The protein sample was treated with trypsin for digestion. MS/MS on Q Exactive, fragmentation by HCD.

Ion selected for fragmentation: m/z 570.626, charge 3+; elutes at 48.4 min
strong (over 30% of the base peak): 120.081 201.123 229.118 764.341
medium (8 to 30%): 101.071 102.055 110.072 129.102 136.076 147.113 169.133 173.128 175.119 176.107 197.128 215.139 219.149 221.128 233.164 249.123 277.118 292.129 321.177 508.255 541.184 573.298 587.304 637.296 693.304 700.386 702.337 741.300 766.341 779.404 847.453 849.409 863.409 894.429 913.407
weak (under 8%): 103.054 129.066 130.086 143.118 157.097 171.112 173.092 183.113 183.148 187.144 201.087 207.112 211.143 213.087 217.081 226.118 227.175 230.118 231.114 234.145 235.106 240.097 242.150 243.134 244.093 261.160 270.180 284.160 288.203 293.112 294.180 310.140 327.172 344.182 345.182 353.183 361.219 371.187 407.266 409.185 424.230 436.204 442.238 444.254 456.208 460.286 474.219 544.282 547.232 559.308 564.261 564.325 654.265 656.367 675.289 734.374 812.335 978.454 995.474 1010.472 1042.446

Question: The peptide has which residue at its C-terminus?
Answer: K, lysine.

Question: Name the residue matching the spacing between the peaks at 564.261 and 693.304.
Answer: Subtraction gives 129.043, which matches the residue mass of glutamate (E) (129.043).

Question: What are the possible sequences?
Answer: TDKEIIFVAEQDSSK
Reliability: near certain

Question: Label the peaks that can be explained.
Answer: 147.113 -> y(1)+ +K | 234.145 -> y(2)+ +S | 321.177 -> y(3)+ +S | 436.204 -> y(4)+ +D | 564.261 -> y(5)+ +Q | 693.304 -> y(6)+ +E | 764.341 -> y(7)+ +A | 863.409 -> y(8)+ +V | 1010.472 -> y(9)+ +F | 217.081 -> b(2)+ +TD | 173.092 -> b(3)++ +K | 474.219 -> b(4)+ +E | 587.304 -> b(5)+ +I | 700.386 -> b(6)+ +I | 847.453 -> b(7)+ +F | 424.230 -> b(7)++ | 129.102 -> y(1)-H2O+ | 130.086 -> y(1)-NH3+ | 547.232 -> y(5)-NH3+ | 675.289 -> y(6)-H2O+ | 456.208 -> b(4)-H2O+ | 559.308 -> a(5)+ | 101.071 -> Q immonium | 102.055 -> E immonium | 120.081 -> F immonium

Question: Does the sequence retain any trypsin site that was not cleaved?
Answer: 1, located after K3.

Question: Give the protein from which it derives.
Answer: Dolichyl-diphosphooligosaccharide--protein glycosyltransferase subunit 2 (OstDelta, Q7K110), residues 445 to 459.

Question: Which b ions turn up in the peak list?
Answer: b2, b3, b4, b5, b6 and b7.